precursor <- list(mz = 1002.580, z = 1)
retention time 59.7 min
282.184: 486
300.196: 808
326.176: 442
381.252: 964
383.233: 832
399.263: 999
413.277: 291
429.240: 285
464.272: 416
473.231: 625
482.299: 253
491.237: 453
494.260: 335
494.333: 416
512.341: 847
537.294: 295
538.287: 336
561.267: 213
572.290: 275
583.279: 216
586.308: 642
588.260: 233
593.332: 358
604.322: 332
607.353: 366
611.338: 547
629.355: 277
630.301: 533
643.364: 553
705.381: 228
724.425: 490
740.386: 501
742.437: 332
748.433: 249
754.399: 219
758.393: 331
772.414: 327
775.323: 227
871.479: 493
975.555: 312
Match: VLSVITEEL
Confidence: near certain, 99%
Monoisotopic mass: 1001.5645 Da
From protein: tRNA (guanine(26)-N(2))-dimethyltransferase (TRMT1, Q9NXH9)
Position in protein: 431-439
Neutral mass: 1001.573 Da
Order not fixed by the main ion series: V1-S3, T6-E7
Interpreted peaks: 491.237: y4, 604.322: y5, 300.196: b3, 399.263: b4, 512.341: b5, 742.437: b7, 871.479: b8, 473.231: y4-H2O, 586.308: y5-H2O, 772.414: y7-H2O, 381.252: b4-H2O, 494.333: b5-H2O, 724.425: b7-H2O, 413.277: int. LSVI

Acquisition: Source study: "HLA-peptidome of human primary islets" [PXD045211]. Organism of origin: Homo sapiens. Sample conditions: material: pancreatic islets; clinical group: non-diabetic donor; treatment: none (untreated); extract: HLA class I-bound peptides (W6/32 immunoprecipitation). No protease digestion was performed before the peptides were measured. Measured on timsTOF SCP.